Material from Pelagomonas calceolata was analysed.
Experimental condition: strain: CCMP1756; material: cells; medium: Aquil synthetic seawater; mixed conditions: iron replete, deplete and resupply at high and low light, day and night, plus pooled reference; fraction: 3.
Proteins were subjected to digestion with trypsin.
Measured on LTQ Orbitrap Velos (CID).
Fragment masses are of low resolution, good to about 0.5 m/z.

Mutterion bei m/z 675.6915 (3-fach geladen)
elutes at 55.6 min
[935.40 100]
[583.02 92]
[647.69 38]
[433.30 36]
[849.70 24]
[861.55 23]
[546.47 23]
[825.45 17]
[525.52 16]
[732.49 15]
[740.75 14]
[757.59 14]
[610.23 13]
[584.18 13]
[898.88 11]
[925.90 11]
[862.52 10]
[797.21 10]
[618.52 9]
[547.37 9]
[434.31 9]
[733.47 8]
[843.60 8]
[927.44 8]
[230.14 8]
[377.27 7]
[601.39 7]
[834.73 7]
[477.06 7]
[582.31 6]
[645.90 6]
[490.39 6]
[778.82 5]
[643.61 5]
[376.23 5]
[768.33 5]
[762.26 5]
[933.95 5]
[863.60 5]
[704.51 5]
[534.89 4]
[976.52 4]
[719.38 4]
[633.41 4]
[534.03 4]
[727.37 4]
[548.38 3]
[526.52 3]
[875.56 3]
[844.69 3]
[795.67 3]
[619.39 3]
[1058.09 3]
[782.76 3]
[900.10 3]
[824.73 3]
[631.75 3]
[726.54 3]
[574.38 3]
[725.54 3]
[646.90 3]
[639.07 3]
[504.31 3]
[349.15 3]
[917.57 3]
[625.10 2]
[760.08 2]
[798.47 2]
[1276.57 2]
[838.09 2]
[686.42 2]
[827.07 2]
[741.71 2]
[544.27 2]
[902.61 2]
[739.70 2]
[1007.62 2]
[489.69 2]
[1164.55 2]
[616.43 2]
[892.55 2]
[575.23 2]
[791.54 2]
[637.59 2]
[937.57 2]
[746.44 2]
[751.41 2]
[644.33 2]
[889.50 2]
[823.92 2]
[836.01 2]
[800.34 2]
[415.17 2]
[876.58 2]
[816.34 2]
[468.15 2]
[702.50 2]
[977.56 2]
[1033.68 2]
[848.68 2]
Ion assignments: 376.23: y1, 377.27: b1, 433.30: y2, 434.31: y2 M+1, 490.39: b2, 525.52: b6++, 546.47: y3 or y7++, 583.02: b7++, 601.39: b3-NH3, 618.52: b3, 619.39: b3 M+1, 647.69: b8++, 704.51: y9++, 732.49: y4, 733.47: y4 M+1, 740.75: b9++, 797.21: b10++, 843.60: y5-H2O, 844.69: y5-H2O M+1, 861.55: y5, 862.52: y5 M+1, 917.57: b5-NH3, 976.52: y6, 977.56: y6 M+1, 1164.55: b7
Candidates:
1) (tmt)-FLQC(cam)RDDEWIGK(tmt) | 0.99
Mods: a TMT 6/10/11-plex tag on the N-terminus, carbamidomethylation on C4 and a TMT 6/10/11-plex tag on K12 | Formula: C85[13C]8H143N21[15N]2O25S | Mass error: -1.4 ppm | Backbone bonds with an ion: 9 of 11 | Measured neutral mass: 2024.053 Da | Order not shown by the fragments: C4-D6